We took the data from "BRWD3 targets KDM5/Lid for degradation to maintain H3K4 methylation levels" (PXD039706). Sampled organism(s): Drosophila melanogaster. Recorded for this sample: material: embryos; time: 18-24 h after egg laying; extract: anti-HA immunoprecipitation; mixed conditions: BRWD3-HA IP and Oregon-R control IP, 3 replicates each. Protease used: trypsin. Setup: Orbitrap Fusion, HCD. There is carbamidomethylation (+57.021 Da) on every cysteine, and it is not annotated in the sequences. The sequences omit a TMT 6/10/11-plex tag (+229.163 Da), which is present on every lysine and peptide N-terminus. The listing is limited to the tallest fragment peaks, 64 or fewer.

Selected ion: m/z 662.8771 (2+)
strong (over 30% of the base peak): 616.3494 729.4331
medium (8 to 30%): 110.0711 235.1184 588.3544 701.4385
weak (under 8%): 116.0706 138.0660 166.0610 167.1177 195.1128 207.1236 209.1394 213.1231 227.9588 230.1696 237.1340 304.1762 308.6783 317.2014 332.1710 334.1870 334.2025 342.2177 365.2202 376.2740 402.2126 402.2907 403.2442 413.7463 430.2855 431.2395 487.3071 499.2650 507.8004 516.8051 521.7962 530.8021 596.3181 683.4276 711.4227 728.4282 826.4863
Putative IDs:
1) SLGELPPHVF | high
Elemental formula: C60[13C]4H98N13[15N]O16; Monoisotopic mass: 1323.7390 Da; Precursor error: +0.5 ppm; Intensity explained: 89%; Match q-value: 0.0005; Protein's organism: Drosophila melanogaster; Order not shown by the fragments: V9-F10
Marked peaks: 402.21 (y3), 499.27 (y4), 596.32 (y5), 317.20 (b1), 430.29 (b2), 487.31 (b3), 616.35 (b4), 729.43 (b5), 826.49 (b6), 530.80 (b8^2+), 711.42 (b5-H2O), 521.80 (b8-H2O^2+), 402.29 (a2), 588.35 (a4), 701.44 (a5), 167.12 (int(PP-CO)), 195.11 (int(PP)), 207.12 (int(PH-CO)), 209.14 (int(HV-CO)), 235.12 (int(PH)), 237.13 (int(HV)), 332.17 (int(PPH)), 334.19 (int(PHV)), 431.24 (int(PPHV)), 110.07 (immonium H), 230.17 (whole tag)